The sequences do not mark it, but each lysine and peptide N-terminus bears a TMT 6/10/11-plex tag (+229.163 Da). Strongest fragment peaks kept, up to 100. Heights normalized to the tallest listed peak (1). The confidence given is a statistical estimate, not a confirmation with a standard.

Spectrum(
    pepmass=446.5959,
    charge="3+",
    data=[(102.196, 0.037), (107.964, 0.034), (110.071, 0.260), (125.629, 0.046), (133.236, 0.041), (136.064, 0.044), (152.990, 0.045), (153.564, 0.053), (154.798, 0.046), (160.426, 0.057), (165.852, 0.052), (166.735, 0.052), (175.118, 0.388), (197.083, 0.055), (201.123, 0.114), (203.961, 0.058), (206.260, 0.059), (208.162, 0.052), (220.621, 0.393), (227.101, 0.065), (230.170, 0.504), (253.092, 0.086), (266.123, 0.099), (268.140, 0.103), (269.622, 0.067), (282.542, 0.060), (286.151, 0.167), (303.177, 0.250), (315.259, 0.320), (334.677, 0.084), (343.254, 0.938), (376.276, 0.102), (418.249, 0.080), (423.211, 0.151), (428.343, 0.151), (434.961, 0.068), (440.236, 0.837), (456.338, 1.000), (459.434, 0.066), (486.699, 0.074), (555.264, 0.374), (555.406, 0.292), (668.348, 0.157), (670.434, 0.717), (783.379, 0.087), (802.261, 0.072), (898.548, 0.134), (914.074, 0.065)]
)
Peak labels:
mz,ion
110.07,Imm-H
175.12,y1
220.62,y3²⁺
230.17,cleaved tag
253.09,DH internal
266.12,HQ internal
269.62,y4-NH3²⁺
286.15,y2-NH3
303.18,y2
315.26,a1
334.68,y5²⁺
343.25,b1
423.21,y3-NH3
428.34,a2
440.24,y3
456.34,b2
555.26,y4
555.41,b3
668.35,y5
670.43,b4
783.38,y6
898.55,b6
Candidate: LLVDLDHQR
P(correct): 99%
Precursor error: -0.5 ppm | Share of listed intensity explained: 82% | Bond coverage: 8 of 8 | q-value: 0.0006 | Residues whose order the peaks leave open: none

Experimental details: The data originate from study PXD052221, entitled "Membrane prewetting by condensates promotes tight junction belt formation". The origin of the sample is Canis lupus familiaris. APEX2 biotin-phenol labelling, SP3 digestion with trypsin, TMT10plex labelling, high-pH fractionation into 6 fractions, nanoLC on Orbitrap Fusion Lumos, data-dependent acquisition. Sample details: strain: MDCK-II. Protein cleavage by trypsin. Note that the instrument was Orbitrap Fusion Lumos.